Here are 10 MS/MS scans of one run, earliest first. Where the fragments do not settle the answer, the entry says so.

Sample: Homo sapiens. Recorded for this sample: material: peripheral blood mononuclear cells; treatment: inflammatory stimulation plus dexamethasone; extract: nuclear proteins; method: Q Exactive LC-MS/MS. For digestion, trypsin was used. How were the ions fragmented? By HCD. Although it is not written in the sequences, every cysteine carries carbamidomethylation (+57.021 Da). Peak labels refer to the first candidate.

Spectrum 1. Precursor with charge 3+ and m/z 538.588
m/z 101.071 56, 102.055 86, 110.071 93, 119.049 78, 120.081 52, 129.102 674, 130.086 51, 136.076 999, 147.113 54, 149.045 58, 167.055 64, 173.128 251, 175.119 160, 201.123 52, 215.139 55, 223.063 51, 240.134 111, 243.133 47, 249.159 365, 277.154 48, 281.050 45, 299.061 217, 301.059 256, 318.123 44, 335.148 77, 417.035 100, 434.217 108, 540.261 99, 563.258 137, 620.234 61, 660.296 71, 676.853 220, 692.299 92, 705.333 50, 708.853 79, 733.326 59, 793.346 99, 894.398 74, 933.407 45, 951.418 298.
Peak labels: [(136.08, "imm(Y)"), (249.16, "a2"), (951.42, "y8"), (175.12, "y1"), (563.26, "y4"), (434.22, "y3"), (793.35, "y6"), (540.26, "y9^2"), (692.30, "y5"), (102.06, "imm(E)"), (335.15, "y2"), (894.40, "y7"), (660.30, "y11-H2O^2"), (215.14, "internal-LE-CO"), (277.15, "b2"), (243.13, "internal-LE"), (933.41, "y8-H2O"), (318.12, "y2-NH3")]
Interpretation: YLEEKGTTEEVCR
Est. probability: 99%
Could also be: none
Mods: only the fixed ones | Intensity explained: 52% | Order not fixed by the main ion series: Y1-L2

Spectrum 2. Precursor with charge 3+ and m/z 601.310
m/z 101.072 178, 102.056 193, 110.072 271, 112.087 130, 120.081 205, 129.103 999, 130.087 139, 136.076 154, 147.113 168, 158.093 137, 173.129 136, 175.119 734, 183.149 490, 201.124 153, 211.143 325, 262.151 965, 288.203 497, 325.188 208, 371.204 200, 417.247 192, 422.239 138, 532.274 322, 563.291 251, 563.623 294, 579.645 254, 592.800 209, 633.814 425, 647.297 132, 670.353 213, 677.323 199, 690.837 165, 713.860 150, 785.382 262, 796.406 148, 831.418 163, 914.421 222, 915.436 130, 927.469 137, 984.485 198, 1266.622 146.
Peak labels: [(262.15, "y2"), (175.12, "y1"), (183.15, "a2"), (633.81, "y13^2"), (211.14, "b2"), (984.49, "y10"), (101.07, "imm(Q)"), (796.41, "y16^2"), (1266.62, "y13"), (158.09, "y1-NH3"), (927.47, "y9"), (112.09, "imm(R-NH3)")]
Interpretation: IPPLN(deam)PGQGPGPNKGDSR
Est. probability: 85%
Could also be: none
Mods: deamidation on N5 | Intensity explained: 38% | Order not fixed by the main ion series: I1-P2, P3-N5, P6-Q8, P10-D16

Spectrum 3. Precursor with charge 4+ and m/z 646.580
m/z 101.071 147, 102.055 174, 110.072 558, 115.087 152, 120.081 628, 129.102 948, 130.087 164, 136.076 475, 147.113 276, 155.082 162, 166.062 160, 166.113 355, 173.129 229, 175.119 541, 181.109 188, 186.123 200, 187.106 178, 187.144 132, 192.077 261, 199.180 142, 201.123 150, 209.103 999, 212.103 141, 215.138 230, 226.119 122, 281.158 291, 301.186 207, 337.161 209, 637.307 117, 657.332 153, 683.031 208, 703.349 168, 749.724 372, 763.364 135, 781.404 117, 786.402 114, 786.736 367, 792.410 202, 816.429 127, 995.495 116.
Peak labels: [(209.10, "b2"), (110.07, "imm(H)"), (175.12, "y1"), (749.72, "y20^3"), (166.11, "y2^2"), (281.16, "y4^2"), (337.16, "b3"), (683.03, "y18^3"), (792.41, "y21^3"), (181.11, "a2"), (102.06, "imm(E)"), (101.07, "imm(Q)"), (226.12, "y5^3")]
Interpretation: AHQAEGESSSVRLELLSIDTERR
Est. probability: 90%
Could also be: none
Mods: none | Intensity explained: 41% | Order not fixed by the main ion series: A1-H2, A4-E5, G6-I18, T20-E21

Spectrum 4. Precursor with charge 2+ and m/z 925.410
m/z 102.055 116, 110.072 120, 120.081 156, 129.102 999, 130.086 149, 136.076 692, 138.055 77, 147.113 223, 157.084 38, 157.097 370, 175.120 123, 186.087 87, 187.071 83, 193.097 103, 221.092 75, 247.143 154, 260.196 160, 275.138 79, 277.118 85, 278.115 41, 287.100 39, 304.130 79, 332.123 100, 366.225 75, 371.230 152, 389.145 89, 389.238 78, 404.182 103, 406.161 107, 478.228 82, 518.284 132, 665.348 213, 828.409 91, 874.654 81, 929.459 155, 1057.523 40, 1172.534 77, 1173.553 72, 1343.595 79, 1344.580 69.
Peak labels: [(129.10, "a2"), (136.08, "imm(Y)"), (157.10, "b2"), (147.11, "y1"), (665.35, "y5"), (260.20, "y2"), (120.08, "imm(F)"), (929.46, "y7"), (371.23, "y3-H2O"), (130.09, "y1-NH3"), (518.28, "y4"), (102.06, "imm(E)"), (406.16, "internal-FEE"), (193.10, "internal-GY-CO"), (828.41, "y6"), (277.12, "internal-FE"), (187.07, "internal-EG"), (389.24, "y3"), (1172.53, "y9"), (221.09, "internal-GY"), (1344.58, "y11"), (278.12, "internal-GYG"), (1057.52, "y8")]
Interpretation: GVEGYGN(deam)DQTYFEEIK
Est. probability: 98%
Could also be: none
Mods: deamidation on N7 | Intensity explained: 75% | Order not fixed by the main ion series: G1-V2, E3-Y5, G6-N7

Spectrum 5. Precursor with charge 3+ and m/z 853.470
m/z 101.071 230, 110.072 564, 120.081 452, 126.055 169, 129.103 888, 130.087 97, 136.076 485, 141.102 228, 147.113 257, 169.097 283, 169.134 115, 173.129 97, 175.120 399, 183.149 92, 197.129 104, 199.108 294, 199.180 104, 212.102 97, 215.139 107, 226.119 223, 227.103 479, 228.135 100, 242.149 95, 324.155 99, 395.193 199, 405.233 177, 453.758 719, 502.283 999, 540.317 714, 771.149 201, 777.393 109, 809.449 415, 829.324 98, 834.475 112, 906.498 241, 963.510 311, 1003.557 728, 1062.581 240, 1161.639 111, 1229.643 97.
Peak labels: [(502.28, "y10^2"), (129.10, "y1-H2O"), (1003.56, "y10"), (453.76, "y9^2"), (540.32, "y5"), (227.10, "internal-PE"), (120.08, "imm(F)"), (809.45, "y8"), (963.51, "b9"), (199.11, "internal-TP"), (169.10, "internal-PA"), (147.11, "y1"), (906.50, "y9"), (1062.58, "b10"), (101.07, "imm(Q)"), (141.10, "internal-PA-CO"), (226.12, "internal-PQ"), (395.19, "internal-PAPE"), (405.23, "y8^2"), (169.13, "internal-VP-CO"), (834.48, "b8"), (1161.64, "b11"), (197.13, "internal-VP"), (324.16, "internal-PEP"), (130.09, "y1-NH3"), (1229.64, "y12")]
Interpretation: KTVSFSAIEVVPAPEPPPATPPQAK
Est. probability: 90%
Could also be: none
Mods: none | Intensity explained: 76% | Order not fixed by the main ion series: K1-I8, P12-A13, P14-E15, P18-T20, P21-A24

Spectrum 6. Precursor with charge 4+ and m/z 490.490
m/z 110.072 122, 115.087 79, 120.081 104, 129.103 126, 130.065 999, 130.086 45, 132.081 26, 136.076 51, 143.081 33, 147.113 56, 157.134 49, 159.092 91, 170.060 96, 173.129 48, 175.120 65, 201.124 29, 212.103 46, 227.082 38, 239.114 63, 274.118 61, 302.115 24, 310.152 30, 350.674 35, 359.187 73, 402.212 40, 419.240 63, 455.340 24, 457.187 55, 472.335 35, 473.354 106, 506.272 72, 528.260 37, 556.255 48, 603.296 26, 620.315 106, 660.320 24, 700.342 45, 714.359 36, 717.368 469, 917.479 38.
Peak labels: [(717.37, "y6"), (110.07, "imm(H)"), (620.32, "y5"), (120.08, "imm(F)"), (159.09, "imm(W)"), (359.19, "y6^2"), (506.27, "y4"), (175.12, "y1"), (419.24, "y3"), (239.11, "b2"), (274.12, "internal-SW"), (457.19, "b4"), (556.26, "b5"), (173.13, "internal-SI-CO"), (212.10, "internal-PN"), (700.34, "y6-NH3"), (402.21, "y3-NH3"), (917.48, "y8"), (528.26, "a5"), (350.67, "y6-NH3^2"), (310.15, "b3"), (201.12, "internal-SI")]
Interpretation: HTAM(ox)VSWGGVSIPNSPFR
Est. probability: 90%
Could also be: none
Mods: oxidation on M4 | Intensity explained: 48% | Order not fixed by the main ion series: H1-T2, S6-V10, S11-I12, P16-F17

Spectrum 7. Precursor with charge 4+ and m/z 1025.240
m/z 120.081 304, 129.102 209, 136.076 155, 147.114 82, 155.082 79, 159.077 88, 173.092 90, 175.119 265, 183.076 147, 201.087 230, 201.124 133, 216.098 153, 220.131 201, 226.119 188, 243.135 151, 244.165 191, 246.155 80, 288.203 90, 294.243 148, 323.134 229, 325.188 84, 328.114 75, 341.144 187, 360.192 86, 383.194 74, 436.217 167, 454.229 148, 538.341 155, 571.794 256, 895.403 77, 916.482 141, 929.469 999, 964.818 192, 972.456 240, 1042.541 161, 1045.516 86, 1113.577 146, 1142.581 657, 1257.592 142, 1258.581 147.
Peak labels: [(1142.58, "y9"), (120.08, "imm(F)"), (175.12, "y1"), (571.79, "y9^2"), (201.09, "b2"), (341.14, "b4-H2O"), (538.34, "y4"), (216.10, "internal-GSA"), (454.23, "b5-H2O"), (183.08, "b2-H2O"), (1257.59, "y10"), (916.48, "y7"), (173.09, "a2"), (288.20, "y2"), (1045.52, "y8")]
Interpretation: EAASLLEAGEERPGEQSQGTQSQGSALQDPECFAHLLR selected as M+1
Est. probability: 60%
Could also be: none

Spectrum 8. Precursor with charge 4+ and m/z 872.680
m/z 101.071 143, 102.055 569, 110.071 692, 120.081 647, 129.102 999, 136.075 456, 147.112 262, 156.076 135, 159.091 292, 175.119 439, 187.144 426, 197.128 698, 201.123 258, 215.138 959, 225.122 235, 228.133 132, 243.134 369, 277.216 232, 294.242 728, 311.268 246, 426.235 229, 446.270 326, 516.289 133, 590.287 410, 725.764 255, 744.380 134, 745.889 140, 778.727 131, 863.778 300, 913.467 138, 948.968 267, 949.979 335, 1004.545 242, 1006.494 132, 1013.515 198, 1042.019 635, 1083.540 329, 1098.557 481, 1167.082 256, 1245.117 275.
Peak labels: [(215.14, "a2"), (110.07, "imm(H)"), (120.08, "imm(F)"), (1042.02, "y19^2"), (102.06, "a1"), (1098.56, "y20^2"), (175.12, "y1"), (590.29, "y5"), (243.13, "b2"), (1245.12, "y23^2"), (948.97, "b18-H2O^2"), (1167.08, "y21^2"), (225.12, "b2-H2O"), (101.07, "imm(Q)"), (228.13, "internal-NL"), (1006.49, "y18^2")]
Interpretation: ELEN(deam)GNLEVGVHIADVSHFIRPGNALDQESAR
Est. probability: 70%
Could also be: ELENGN(deam)LEVGVHIADVSHFIRPGNALDQESAR (confidence 15%)
The doubt is over which residue is modified.

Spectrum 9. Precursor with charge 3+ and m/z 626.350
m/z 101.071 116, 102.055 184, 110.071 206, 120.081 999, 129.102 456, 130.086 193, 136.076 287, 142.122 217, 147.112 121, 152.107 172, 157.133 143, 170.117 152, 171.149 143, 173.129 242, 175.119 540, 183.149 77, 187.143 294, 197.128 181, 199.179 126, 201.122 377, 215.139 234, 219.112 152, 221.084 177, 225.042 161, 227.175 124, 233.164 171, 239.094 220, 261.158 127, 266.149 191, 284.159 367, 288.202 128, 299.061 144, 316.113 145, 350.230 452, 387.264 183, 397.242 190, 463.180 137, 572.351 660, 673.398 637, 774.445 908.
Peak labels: [(120.08, "imm(F)"), (774.45, "y7"), (572.35, "y5"), (673.40, "y6"), (175.12, "y1"), (201.12, "internal-SI"), (284.16, "b3-H2O"), (187.14, "a2"), (173.13, "internal-SI-CO"), (215.14, "b2"), (397.24, "b4-H2O"), (102.06, "imm(E)"), (197.13, "b2-H2O"), (233.16, "internal-IF-CO"), (219.11, "internal-FA"), (316.11, "internal-AED"), (463.18, "internal-FAED"), (288.20, "y2"), (261.16, "internal-IF"), (199.18, "internal-II-CO"), (227.18, "internal-II"), (101.07, "imm(Q)")]
Interpretation: LTSIIFAEDITTGQVLR
Est. probability: 90%
Could also be: none
Mods: none | Intensity explained: 66% | Order not fixed by the main ion series: L1-T2, S3-I10, G13-V15

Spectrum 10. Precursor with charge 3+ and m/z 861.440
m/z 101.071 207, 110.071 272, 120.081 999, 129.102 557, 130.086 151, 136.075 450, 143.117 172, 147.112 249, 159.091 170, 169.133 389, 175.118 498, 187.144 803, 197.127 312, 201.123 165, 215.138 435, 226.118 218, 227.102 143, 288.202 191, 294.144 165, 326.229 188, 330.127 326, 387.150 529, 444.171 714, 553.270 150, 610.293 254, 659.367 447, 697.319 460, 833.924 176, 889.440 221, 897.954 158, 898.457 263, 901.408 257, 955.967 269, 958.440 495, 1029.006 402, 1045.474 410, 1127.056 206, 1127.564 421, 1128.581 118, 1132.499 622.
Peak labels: [(120.08, "imm(F)"), (187.14, "a2"), (175.12, "y1"), (659.37, "y11^2"), (215.14, "b2"), (1127.56, "y19^2 13C"), (1029.01, "y17^2"), (197.13, "b2-H2O"), (898.46, "y15^2 13C"), (889.44, "y15-NH3^2"), (101.07, "imm(Q)"), (1127.06, "y19^2"), (833.92, "y14^2"), (897.95, "y15^2")]
Interpretation: TLNPVFDQSFDFSVSLPEVQRR selected as M+1
Est. probability: 85%
Could also be: none
Mods: none | Intensity explained: 41% | Order not fixed by the main ion series: T1-L2, P4-V5, F6-D7, S9-D11, F12-R21